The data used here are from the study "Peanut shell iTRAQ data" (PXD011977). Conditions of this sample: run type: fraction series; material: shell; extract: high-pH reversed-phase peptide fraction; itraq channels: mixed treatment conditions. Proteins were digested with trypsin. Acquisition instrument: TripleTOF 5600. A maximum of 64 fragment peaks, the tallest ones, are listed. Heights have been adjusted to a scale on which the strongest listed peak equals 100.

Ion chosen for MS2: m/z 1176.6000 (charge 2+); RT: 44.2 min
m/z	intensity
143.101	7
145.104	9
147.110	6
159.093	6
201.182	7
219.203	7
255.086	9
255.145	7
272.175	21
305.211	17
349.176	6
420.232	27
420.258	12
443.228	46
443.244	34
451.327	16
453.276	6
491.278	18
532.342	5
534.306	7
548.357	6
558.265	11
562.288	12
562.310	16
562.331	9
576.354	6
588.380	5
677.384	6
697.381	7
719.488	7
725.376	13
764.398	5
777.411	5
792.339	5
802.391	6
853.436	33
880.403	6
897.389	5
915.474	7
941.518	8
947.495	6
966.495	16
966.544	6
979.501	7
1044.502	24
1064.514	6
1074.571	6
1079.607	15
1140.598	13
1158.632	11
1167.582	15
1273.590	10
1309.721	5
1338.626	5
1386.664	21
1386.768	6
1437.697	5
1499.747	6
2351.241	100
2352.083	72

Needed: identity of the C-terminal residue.
Arginine (R)

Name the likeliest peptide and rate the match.
(itraq8)-DAAYQIINDELMLDGNPR
Match probability: 0.99
Close rivals: none

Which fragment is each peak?
255.145 y2-17, 272.175 y2, 305.211 tag ion, 420.232 b1, 443.244 y4, 491.278 b2, 534.306 a3, 558.265 y5, 562.310 b3, 697.381 a4, 725.376 b4, 802.391 y7, 853.436 b5, 915.474 y8, 966.544 b6, 1044.502 y9, 1079.607 b7, 1167.582 precursor-18^2+, 1273.590 y11, 1386.664 y12, 1437.697 b10, 1499.747 y13

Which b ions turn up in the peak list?
b1, b2, b3, b4, b5, b6, b7 and b10.